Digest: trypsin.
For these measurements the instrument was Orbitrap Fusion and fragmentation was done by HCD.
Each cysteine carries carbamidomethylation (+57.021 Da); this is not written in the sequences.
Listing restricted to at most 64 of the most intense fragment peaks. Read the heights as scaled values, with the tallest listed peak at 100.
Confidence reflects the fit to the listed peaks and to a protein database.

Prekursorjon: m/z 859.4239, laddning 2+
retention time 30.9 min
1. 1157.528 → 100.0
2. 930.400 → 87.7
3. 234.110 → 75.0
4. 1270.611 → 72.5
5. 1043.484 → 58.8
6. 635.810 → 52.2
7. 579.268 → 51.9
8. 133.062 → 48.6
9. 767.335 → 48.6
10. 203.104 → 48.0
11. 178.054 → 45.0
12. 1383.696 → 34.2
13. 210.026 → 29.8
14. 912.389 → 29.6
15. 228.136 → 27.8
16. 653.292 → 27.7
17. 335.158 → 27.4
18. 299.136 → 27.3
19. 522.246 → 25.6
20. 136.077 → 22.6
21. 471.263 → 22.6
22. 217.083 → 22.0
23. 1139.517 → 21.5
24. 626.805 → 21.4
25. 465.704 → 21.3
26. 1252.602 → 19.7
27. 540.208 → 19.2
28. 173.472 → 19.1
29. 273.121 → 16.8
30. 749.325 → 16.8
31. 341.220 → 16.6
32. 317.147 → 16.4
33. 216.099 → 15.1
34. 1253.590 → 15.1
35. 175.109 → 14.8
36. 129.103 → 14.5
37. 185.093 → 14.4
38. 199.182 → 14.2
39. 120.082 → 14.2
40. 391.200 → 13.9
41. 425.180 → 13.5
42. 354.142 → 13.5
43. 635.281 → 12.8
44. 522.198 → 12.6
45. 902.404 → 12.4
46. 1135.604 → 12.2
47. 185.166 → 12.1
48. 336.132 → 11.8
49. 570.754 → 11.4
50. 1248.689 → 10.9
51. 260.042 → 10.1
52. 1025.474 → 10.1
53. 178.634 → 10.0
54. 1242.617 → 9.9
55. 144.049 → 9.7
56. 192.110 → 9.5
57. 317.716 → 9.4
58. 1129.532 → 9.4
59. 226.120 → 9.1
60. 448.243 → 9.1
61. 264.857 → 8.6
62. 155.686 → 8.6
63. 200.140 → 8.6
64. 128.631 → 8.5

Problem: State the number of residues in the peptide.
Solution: The peptide is 15 residues long.

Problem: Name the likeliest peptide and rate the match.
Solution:
1) ESHADLNYLNLLTTN	99%

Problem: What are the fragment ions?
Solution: 1157.528 is b10; 930.400 is b8; 234.110 is y2; 1270.611 is b11; 1043.484 is b9; 635.810 is b11^2; 579.268 is b10^2; 133.062 is y1; 767.335 is b7; 203.104 is internal-TT; 1383.696 is b12; 912.389 is b8-H2O; 228.136 is internal-LN; 653.292 is b6; 335.158 is y3; 522.246 is b9^2; 136.077 is imm Y; 217.083 is b2; 1139.517 is b10-H2O; 626.805 is b11-H2O^2; 465.704 is b8^2; 1252.602 is b11-H2O; 540.208 is b5; 749.325 is b7-H2O; 341.220 is internal-LNL; 317.147 is y3-H2O; 216.099 is y2-H2O; 1253.590 is b11-NH3; 175.109 is internal-TT-CO; 185.093 is internal-TT-H2O; 391.200 is internal-LNY; 425.180 is b4; 354.142 is b3; 635.281 is b6-H2O; 522.198 is b5-H2O; 902.404 is a8; 336.132 is b3-H2O; 570.754 is b10-NH3^2; 1025.474 is b9-H2O; 1242.617 is a11; 1129.532 is a10; 448.243 is y4; 200.140 is internal-LN-CO

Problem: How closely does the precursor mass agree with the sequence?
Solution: m/z calculated: 859.4232. Resulting error: +0.8 ppm.